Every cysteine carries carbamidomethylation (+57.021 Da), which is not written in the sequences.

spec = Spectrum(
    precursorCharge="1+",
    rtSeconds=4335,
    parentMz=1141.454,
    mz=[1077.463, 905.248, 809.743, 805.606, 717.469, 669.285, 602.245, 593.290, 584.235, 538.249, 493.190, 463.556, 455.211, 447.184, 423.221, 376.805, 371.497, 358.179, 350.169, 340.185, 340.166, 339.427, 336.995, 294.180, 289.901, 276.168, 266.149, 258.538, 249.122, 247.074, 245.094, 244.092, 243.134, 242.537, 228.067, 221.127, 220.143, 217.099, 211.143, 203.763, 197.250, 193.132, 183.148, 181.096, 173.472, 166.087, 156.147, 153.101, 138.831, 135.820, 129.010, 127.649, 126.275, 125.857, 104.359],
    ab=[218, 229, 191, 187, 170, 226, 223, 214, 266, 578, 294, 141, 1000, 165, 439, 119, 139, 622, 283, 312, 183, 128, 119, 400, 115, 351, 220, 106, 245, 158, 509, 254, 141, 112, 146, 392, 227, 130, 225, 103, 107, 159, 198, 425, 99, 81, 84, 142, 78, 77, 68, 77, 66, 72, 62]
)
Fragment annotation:
- 166.087: y(1) +F
- 245.094: b(2) +M[Oxidation]P
- 358.179: b(3) +L
- 602.245: b(5) +ED
- 181.096: b(2)-CH4SO
- 294.180: b(3)-CH4SO
- 423.221: b(4)-CH4SO
- 538.249: b(5)-CH4SO
- 584.235: b(5)-H2O
- 217.099: a(2)
- 1077.463: prec-CH4SO
Shortlist:
- M[Oxidation]PLEDMNEF	0.98
Modifications: oxidation on M1; Calculated mass: 1140.4467 Da; Bond coverage: 4 of 8; Protein: Replication protein A 32 kDa subunit (RPA2, P15927); Residues: 147-155; Precursor neutral mass: 1140.447 Da; Residues the ladder does not order: M1-P2, E4-D5, M6-E8

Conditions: Experimental condition: organism: Homo sapiens infected with Mycobacterium bovis BCG; strain: THP-1; material: macrophage-like cells (PMA-differentiated); treatment: infection with BCG-GFP; extract: HLA class I-bound peptides (W6/32 immunoprecipitation); fraction: pooled odd HPLC fractions. Enzyme field: none; sample not digested. Measurements were performed with Orbitrap Fusion Lumos as the instrument.